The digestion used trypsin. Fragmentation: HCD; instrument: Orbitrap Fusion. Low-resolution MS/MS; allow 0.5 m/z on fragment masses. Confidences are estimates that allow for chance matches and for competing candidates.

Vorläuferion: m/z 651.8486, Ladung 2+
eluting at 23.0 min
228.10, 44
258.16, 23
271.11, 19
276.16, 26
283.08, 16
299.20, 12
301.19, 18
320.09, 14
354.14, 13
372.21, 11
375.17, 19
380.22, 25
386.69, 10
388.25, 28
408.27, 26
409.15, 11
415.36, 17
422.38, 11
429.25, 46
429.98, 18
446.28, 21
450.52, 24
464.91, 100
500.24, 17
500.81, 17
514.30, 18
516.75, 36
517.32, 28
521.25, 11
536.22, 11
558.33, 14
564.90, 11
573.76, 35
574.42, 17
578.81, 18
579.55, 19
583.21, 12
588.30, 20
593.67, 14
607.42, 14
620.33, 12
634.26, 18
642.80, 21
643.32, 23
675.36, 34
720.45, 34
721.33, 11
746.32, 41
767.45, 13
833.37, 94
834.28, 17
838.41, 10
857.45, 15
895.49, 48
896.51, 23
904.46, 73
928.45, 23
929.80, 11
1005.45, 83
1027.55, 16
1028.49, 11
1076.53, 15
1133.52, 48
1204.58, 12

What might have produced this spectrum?
GVGGHGAALHAVEK (firm, 99%)

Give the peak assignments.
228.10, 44 [?]
258.16, 23 [y2-H2O]
271.11, 19 [b4]
276.16, 26 [y2]
283.08, 16 [?]
299.20, 12 [?]
301.19, 18 [?]
320.09, 14 [?]
354.14, 13 [?]
372.21, 11 [?]
375.17, 19 [y3]
380.22, 25 [a5]
386.69, 10 [?]
388.25, 28 [?]
408.27, 26 [b5]
409.15, 11 [?]
415.36, 17 [?]
422.38, 11 [?]
429.25, 46 [b10++ or y4-NH3]
429.98, 18 [?]
446.28, 21 [y4]
450.52, 24 [?]
464.91, 100 [b11++]
500.24, 17 [?]
500.81, 17 [?]
514.30, 18 [?]
516.75, 36 [y10++]
517.32, 28 [?]
521.25, 11 [?]
536.22, 11 [b7]
558.33, 14 [?]
564.90, 11 [?]
573.76, 35 [y12++]
574.42, 17 [?]
578.81, 18 [?]
579.55, 19 [?]
583.21, 12 [y5]
588.30, 20 [?]
593.67, 14 [?]
607.42, 14 [b8]
620.33, 12 [?]
634.26, 18 [?]
642.80, 21 [prec-H2O++]
643.32, 23 [?]
675.36, 34 [?]
720.45, 34 [b9]
721.33, 11 [b9 13C]
746.32, 41 [?]
767.45, 13 [y7]
833.37, 94 [?]
834.28, 17 [?]
838.41, 10 [y8]
857.45, 15 [b10]
895.49, 48 [y9]
896.51, 23 [y9 13C]
904.46, 73 [?]
928.45, 23 [b11]
929.80, 11 [?]
1005.45, 83 [?]
1027.55, 16 [b12]
1028.49, 11 [b12 13C]
1076.53, 15 [?]
1133.52, 48 [?]
1204.58, 12 [?]

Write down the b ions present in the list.
b4, b5, b7, b8, b9, b10, b11 and b12.

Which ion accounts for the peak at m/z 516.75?
The ion at m/z 516.75 is y10++, corresponding to the last 10 residues (HGAALHAVEK), charge 2+.

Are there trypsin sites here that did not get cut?
None.

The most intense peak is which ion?
The ion b11++ gives the peak at m/z 464.91; it corresponds to the first 11 residues (GVGGHGAALHA), charge 2+.